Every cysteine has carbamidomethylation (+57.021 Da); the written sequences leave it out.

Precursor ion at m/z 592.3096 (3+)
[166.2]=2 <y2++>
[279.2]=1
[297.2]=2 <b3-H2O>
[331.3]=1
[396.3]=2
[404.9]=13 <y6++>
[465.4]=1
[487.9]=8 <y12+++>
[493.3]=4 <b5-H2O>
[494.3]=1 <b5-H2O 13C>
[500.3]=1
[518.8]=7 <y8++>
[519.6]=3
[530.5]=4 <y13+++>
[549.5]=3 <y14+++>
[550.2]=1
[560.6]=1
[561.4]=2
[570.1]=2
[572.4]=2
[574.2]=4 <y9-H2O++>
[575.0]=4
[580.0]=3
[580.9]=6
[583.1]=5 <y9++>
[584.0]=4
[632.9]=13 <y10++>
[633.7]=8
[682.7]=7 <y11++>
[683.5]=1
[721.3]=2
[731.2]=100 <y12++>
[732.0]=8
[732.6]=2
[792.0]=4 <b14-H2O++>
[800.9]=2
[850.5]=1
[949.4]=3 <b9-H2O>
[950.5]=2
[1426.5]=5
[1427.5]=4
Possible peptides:
- EGKPVVEVEYQGERR (0.99)
Modifications: none; Formula: C76H123N23O26; Calculated mass: 1773.9010 Da; Intensity explained: 73%; Cleavages seen: 9 of 14; Protein match: Heat shock 70 kDa protein, putative (Tb07.29K4.620, Q57VR7); Location: 97-111; Residues whose order the peaks leave open: V8-E9, Y10-E13

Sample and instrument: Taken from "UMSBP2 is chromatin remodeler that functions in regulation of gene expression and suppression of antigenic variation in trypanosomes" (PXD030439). The sample material stems from Trypanosoma brucei. Conditions of this sample: material: cell lysate; treatment: affinity pull-down with TbUMSBP2 bait; extract: high-salt eluate, SDS-PAGE gel band, tryptic digest. The enzyme used for digestion was trypsin. MS2 spectra: CID, acquired on LTQ Orbitrap. Fragment tolerance: 0.5 m/z.